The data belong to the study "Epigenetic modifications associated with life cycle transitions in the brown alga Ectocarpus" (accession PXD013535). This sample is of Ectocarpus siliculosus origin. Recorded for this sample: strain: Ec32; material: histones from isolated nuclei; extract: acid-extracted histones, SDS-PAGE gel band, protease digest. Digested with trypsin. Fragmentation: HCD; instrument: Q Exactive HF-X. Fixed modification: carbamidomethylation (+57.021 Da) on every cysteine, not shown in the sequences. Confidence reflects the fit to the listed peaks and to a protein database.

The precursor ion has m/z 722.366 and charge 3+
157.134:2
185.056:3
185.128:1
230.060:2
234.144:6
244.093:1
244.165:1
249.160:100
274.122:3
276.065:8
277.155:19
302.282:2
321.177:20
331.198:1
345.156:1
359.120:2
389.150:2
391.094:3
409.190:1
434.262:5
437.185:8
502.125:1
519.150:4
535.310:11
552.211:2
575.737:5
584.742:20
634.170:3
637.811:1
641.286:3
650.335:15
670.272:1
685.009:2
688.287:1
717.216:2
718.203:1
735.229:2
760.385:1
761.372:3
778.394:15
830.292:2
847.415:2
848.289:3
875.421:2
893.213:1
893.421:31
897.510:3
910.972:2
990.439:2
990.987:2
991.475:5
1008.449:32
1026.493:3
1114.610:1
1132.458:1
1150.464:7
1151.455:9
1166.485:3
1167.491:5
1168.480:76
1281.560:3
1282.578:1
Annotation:
| m/z | ion |
|---|---|
| 244.165 | y2 |
| 331.198 | y3 |
| 897.510 | y8 |
| 910.972 | y16^2 |
| 990.987 | y17^2 |
| 1026.493 | y18^2 |
| 185.128 | b2 |
| 345.156 | b3 |
| 157.134 | a2 |
Leading candidate: IACANCHLAEKPVQIESPK, fairly high
PTMs: only the fixed ones
Formula: C92H153N27O29S2
Theoretical neutral mass: 2164.0769 Da
Backbone bonds with an ion: 6 of 18
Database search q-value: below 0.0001
Taxon: Ectocarpus siliculosus
Measured neutral mass: 2164.076 Da
Residues whose order the peaks leave open: A4-K11, P12-E16, P18-K19
Probable co-eluting peptide: YICDNQDTISSK, charge 2, m/z 722.32; its peaks: y2 234.144, b2 277.155, y3 321.177, y4 434.262, b3 437.185, y5 535.310, b4 552.211, y6 650.335, y7 778.394, y10 1167.491